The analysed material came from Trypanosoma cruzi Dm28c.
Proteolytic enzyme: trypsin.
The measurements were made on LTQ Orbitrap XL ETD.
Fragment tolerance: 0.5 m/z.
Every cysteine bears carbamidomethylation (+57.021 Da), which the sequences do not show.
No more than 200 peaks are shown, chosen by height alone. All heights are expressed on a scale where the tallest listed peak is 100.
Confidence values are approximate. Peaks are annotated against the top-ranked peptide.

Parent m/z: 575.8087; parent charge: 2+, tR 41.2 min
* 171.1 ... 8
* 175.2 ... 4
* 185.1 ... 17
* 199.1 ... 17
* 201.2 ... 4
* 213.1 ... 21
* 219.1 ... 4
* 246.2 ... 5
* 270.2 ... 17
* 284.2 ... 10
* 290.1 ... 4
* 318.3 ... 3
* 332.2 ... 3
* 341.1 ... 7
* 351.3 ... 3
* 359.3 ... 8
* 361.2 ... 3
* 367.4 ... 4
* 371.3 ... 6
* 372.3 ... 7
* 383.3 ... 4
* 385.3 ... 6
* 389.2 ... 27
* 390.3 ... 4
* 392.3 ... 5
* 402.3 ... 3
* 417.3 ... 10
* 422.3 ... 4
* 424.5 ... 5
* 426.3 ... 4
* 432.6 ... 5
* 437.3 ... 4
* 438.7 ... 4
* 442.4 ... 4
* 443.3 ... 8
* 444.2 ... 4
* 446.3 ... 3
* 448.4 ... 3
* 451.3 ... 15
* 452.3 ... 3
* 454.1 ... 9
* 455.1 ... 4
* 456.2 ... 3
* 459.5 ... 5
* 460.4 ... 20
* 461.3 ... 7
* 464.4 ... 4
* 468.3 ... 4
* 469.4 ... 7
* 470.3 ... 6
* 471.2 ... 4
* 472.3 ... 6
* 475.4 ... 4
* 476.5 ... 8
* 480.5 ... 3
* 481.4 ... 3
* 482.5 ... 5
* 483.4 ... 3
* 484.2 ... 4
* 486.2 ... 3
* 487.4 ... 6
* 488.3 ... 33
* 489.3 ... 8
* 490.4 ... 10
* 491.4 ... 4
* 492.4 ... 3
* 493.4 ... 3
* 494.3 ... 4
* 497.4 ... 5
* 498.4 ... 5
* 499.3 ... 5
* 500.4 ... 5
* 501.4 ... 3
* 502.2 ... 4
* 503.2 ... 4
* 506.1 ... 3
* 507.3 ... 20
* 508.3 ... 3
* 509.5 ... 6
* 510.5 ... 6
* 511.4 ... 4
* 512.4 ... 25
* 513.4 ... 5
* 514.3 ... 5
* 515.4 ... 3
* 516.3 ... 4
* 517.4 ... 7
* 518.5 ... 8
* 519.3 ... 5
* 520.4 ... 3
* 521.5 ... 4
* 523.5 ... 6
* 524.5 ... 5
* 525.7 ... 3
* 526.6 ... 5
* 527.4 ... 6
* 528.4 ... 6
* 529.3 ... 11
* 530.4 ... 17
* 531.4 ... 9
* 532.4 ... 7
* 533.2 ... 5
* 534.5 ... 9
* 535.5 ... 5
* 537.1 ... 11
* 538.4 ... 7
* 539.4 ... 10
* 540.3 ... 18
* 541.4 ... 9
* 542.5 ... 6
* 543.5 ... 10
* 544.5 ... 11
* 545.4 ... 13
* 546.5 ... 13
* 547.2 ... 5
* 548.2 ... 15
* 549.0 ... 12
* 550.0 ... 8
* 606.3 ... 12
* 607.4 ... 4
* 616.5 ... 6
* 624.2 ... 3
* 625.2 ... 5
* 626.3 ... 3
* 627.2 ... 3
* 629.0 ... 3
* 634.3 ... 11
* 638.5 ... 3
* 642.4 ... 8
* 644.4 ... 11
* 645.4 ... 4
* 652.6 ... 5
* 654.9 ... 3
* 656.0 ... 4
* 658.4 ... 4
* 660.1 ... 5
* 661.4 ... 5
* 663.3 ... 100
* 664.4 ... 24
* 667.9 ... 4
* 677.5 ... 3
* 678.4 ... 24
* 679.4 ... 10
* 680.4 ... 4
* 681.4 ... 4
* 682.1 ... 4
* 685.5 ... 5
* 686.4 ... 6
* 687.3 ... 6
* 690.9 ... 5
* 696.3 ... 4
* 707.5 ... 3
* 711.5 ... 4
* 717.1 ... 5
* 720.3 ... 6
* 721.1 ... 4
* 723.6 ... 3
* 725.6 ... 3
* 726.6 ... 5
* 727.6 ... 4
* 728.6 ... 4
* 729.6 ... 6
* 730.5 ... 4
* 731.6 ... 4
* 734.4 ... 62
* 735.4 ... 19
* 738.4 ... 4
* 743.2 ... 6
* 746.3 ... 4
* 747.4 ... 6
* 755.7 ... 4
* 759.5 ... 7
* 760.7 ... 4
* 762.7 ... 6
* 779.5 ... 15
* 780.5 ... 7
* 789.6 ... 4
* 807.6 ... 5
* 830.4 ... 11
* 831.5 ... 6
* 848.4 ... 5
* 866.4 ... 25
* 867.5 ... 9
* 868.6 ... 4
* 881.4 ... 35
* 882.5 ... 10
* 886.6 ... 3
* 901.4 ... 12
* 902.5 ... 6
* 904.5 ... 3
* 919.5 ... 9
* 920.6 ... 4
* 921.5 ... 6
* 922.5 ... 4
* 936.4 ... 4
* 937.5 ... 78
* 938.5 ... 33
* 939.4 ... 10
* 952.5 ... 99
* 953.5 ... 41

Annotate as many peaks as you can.
y4 = 392.3 | y5 +D = 507.3 | y6 +V = 606.3 | y7 +G = 663.3 | y8 +A = 734.4 | y9 +F = 881.4 | y10 +A = 952.5 | b2 +VV = 199.1 | b3 +A = 270.2 | b4 +F = 417.3 | b5 +A = 488.3 | b6 +G = 545.4 | b7 +V = 644.4 | b8 +D = 759.5 | a2 = 171.1 | a4 = 389.2 | a5 = 460.4 | y5 13C = 508.3 | y6 13C = 607.4 | b7 13C = 645.4 | y7 13C = 664.4 | y8 13C = 735.4 | b8 13C = 760.7 | y9 13C = 882.5 | y10 13C = 953.5

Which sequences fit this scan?
1. VVAFAGVDSASK | 99%